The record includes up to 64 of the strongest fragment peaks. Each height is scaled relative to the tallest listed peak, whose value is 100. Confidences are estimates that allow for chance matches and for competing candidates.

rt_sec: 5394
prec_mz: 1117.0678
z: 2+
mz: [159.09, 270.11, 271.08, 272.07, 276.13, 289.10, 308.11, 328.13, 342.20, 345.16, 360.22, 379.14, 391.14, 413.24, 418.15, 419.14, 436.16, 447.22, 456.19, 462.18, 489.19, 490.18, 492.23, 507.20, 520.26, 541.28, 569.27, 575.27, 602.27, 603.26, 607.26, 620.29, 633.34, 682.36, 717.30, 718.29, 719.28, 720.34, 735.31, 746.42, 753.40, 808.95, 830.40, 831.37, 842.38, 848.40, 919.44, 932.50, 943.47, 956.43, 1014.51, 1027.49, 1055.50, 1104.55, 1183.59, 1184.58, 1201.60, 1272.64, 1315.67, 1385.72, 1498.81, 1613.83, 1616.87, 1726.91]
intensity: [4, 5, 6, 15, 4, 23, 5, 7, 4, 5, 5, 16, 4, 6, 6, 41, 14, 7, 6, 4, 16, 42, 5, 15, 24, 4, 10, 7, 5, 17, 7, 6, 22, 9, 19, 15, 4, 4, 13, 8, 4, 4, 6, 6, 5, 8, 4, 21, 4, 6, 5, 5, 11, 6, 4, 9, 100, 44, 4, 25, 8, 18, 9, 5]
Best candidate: QC(+57.02)FAIDILAPGDWLLC(+57.02)NVK
Confidence: strong, 90%
Formula: C101H157N25O28S2
Precursor error: +6.2 ppm
Explained intensity: 85%
Cleavages seen: 14 of 18
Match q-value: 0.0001
Organism: Dreissena polymorpha
Neutral mass: 2232.121 Da
Assignments:
  1201.60 y10
  1272.64 y11
  490.18 b4-NH3
  419.14 b3-NH3
  1385.72 y12
  520.26 y4
  289.10 b2
  633.34 y5
  932.50 y7
  717.30 b6-H2O
  1613.83 y14
  603.26 b5-NH3
  379.14 int C(+57.02)FA
  489.19 b4-H2O
  507.20 b4
  272.07 b2-NH3
  718.29 b6-NH3
  436.16 b3
  735.31 b6
  569.27 int PGDWL
  682.36 int PGDWLL
  1184.58 y10-NH3
  1498.81 y13
  848.40 b7
  746.42 y6
  447.22 int FAID
  413.24 int AIDI
  418.15 b3-H2O
  271.08 b2-H2O
  620.29 b5
  456.19 int PGDW
  1104.55 y9
  831.37 b7-NH3
  270.11 int PGD
  1014.51 b9-H2O
  602.27 b5-H2O
  1726.91 y15
  308.11 int C(+57.02)F
  360.22 y3
  342.20 int IDI
  159.09 imm W
  943.47 b8-H2O
  1183.59 y10-H2O

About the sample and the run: Origin (species): Dreissena polymorpha. Digest: trypsin. Acquisition was done on Q Exactive HF.